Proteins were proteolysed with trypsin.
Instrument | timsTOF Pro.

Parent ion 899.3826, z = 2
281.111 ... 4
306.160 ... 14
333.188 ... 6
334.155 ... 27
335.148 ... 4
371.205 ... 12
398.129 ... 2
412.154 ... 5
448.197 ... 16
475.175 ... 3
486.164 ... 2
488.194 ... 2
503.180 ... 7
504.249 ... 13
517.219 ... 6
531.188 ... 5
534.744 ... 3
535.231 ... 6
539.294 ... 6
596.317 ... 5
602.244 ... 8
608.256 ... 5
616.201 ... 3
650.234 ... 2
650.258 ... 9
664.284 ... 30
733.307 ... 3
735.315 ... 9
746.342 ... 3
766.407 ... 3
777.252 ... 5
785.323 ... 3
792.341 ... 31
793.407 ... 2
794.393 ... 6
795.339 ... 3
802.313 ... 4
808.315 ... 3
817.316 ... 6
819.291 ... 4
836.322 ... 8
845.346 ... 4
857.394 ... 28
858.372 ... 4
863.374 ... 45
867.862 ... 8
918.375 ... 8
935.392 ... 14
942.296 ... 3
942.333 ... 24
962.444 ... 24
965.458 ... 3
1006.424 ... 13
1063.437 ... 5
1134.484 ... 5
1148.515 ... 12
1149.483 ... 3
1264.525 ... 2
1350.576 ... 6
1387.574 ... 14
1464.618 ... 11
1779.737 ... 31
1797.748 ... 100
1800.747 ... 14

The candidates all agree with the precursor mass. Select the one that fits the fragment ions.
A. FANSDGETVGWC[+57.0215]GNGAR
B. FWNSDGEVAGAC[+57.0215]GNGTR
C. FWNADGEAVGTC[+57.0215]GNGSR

The peptide is FWNSDGEVAGAC[+57.0215]GNGTR (B).

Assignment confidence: very high, 99%
Peak identities:
863.37: y9
792.34: y8
664.28: y6
334.16: b2
962.44: y10
448.20: b3
935.39: b8
306.16: a2
1006.42: b9
504.25: y5
1148.52: y12
1464.62: y15
650.26: b5
735.32: y7
836.32: b7
918.38: b8-NH3
517.22: b4-H2O
535.23: b4
1350.58: y14
333.19: y3
1134.48: b11
1063.44: b10
819.29: b7-NH3
Likely co-fragmented peptide: KGGGAPAGGGM[+15.9949]PGGM[+15.9949]GDMDF (2+), giving y2 281.11, b5 371.21, y3 412.15, b7 539.29, b8 596.32, b11 857.39, y9 942.33, b17 1387.57